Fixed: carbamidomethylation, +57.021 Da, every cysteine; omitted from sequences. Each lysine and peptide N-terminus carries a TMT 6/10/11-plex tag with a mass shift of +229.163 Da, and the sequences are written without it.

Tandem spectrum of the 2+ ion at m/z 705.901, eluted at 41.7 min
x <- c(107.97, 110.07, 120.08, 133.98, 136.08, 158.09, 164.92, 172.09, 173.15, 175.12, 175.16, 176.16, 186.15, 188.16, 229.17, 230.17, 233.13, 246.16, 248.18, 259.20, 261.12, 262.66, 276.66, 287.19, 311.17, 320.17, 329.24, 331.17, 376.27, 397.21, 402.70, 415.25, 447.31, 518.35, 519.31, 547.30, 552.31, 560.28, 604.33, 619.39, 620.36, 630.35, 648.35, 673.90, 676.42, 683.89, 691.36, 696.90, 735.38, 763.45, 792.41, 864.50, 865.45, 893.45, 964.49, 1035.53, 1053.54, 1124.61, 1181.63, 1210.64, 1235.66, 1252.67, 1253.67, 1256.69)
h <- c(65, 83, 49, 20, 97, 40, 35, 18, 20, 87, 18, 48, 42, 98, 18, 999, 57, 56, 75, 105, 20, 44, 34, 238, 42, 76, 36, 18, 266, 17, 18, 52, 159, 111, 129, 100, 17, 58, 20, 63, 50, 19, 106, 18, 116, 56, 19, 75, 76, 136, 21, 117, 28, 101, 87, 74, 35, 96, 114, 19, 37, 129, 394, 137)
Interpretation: GPYTSGTAAK (99%)
Mods: only the fixed ones; Explained intensity: 61%; Backbone bonds with an ion: 8 of 9; Protein match: Afadin (Afdn, Q9QZQ1); Location: 1187-1196; Organism: Mus musculus; Neutral mass: 1409.787 Da
Ion assignments:
y(1)	376.27
y(2)	447.31
y(3)	518.35
y(4)	619.39
y(5)	676.42
y(6)	763.45
y(7)	864.50
y(9)	1124.61
b(1)	287.19
b(3)	547.30
b(4)	648.35
b(5)	735.38
b(6)	792.41
b(7)	893.45
b(8)	964.49
b(9)	1035.53
b(4)-H2O	630.35
a(1)	259.20
a(3)	519.31
a(4)	620.36
a(7)	865.45
parent-H2O^2+	696.90
internal PY-CO	233.13
internal PY	261.12
Imm-Y	136.08
whole tag	230.17

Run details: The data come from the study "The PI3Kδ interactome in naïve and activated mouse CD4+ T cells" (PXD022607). Sample species: Mus musculus. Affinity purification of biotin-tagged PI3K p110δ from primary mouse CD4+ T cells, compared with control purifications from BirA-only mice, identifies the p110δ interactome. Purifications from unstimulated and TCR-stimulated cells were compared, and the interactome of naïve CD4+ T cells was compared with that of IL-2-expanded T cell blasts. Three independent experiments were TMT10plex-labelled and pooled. Sample conditions: material: CD4+ T cell blasts; extract: streptavidin affinity purification; mixed: p110δ-AviTag vs control pull-down, unstimulated vs TCR-stimulated. The proteins had been digested by trypsin. Note that the data were acquired on Q Exactive Plus with HCD fragmentation.